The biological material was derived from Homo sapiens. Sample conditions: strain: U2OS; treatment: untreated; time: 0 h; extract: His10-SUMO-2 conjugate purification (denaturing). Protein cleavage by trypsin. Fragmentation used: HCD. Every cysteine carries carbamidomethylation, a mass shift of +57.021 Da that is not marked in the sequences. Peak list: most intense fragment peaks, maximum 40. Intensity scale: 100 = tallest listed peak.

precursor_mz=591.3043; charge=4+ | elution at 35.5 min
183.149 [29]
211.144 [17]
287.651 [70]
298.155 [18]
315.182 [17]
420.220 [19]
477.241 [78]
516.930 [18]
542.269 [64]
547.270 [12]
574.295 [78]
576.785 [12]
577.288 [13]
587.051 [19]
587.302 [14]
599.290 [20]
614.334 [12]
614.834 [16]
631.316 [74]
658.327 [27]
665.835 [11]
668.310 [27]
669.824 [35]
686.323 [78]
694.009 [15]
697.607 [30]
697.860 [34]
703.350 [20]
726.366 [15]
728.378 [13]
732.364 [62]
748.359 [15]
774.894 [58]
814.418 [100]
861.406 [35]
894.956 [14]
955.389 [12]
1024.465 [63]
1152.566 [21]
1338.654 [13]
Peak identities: 420.22 y4, 477.24 y5, 574.30 y6, 287.65 y6^2, 631.32 y7, 732.36 y8, 861.41 y9, 1024.47 y10, 1152.57 y11, 576.79 y11^2, 1338.65 y12, 669.82 y12^2, 726.37 y13^2, 774.89 y14^2, 516.93 y14^3, 542.27 b5, 599.29 b6, 686.32 b7, 814.42 b8, 894.96 b16^2, 668.31 b7-H2O, 658.33 a7, 587.05 precursor-NH3^4, 183.15 internal PI-CO, 211.14 internal PI, 315.18 internal WK, 577.29 y11^2 13C, 587.30 precursor-NH3^4 13C
Assignment: GNRVDGSKPIWKYETGPGGTSR - very high, 99%
Mods: none | Precursor mass error: +2.3 ppm | Explained intensity: 84% | Backbone bonds with an ion: 14 of 21 | Source protein: FMR1-interacting protein NUFIP2 (NUFIP2, Q7Z417) | Location: 270-291 | Precursor neutral mass: 2361.188 Da | Order taken from the database: G1-D5, G19-R22